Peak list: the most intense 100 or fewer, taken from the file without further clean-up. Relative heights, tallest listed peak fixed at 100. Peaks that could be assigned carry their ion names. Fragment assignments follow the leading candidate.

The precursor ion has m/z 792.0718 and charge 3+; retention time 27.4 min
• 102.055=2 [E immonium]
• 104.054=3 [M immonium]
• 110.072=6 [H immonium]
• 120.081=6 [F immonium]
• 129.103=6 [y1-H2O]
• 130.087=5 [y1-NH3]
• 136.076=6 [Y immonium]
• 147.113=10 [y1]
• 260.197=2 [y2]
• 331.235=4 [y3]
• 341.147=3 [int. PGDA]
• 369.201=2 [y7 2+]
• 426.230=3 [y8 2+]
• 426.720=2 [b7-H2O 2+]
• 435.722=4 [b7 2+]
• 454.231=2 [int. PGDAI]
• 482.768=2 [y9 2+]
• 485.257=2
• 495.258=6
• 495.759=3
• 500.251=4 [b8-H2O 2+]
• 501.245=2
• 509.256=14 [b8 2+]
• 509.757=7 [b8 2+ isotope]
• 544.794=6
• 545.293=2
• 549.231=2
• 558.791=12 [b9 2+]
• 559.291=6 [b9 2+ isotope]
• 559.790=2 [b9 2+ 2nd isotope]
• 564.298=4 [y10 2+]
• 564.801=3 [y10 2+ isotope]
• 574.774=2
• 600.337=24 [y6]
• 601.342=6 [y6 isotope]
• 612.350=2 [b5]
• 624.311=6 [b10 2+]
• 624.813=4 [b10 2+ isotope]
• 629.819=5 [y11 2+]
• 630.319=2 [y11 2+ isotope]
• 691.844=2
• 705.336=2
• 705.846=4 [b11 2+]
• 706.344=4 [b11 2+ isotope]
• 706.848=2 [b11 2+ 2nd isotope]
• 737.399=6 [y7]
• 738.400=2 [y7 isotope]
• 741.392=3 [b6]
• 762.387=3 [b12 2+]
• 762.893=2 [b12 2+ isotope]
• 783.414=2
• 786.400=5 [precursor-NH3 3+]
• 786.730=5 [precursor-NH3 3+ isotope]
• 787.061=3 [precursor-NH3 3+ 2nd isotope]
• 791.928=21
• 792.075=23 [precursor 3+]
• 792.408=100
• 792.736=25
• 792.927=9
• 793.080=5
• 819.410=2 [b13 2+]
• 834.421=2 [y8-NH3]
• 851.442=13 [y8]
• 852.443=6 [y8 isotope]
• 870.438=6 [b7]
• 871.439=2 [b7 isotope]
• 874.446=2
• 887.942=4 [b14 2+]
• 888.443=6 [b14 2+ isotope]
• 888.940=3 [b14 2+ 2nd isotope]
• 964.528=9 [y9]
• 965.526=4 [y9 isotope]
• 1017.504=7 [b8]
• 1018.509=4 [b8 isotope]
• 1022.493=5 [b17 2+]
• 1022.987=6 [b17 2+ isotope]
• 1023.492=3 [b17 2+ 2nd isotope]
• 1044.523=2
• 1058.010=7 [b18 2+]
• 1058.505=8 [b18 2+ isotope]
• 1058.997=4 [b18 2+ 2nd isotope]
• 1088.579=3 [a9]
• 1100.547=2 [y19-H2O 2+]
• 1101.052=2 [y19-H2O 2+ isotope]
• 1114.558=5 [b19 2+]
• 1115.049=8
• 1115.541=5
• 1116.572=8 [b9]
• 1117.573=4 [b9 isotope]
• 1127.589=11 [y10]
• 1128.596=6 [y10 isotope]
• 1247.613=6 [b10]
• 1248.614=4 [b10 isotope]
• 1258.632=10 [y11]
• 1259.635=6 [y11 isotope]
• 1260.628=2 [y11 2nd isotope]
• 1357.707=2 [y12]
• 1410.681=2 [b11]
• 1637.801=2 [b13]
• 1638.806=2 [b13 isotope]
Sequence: RKPTEEEFVMYLNHPGDAIK
Match probability: 99%
Mods: none
Chemical formula: C106H164N28O32S
Monoisotopic mass: 2373.1787 Da
Precursor error: +6.3 ppm
Bonds covered: 13 of 19
From protein: Pyruvate carboxylase (DVU_1834, Q72B06)
Stretches of unproven order: R1-E5, P15-D17

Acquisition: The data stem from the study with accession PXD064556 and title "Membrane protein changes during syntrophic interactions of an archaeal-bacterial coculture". Organisms in this study: Nitratidesulfovibrio vulgaris str. Hildenborough and Methanococcus maripaludis S2. Sample details: material: whole cells; medium: CCMA medium, anaerobic, 37 °C; time: stationary phase. Proteins were proteolysed with trypsin. Spectra were recorded on Orbitrap Exploris 480 using HCD fragmentation.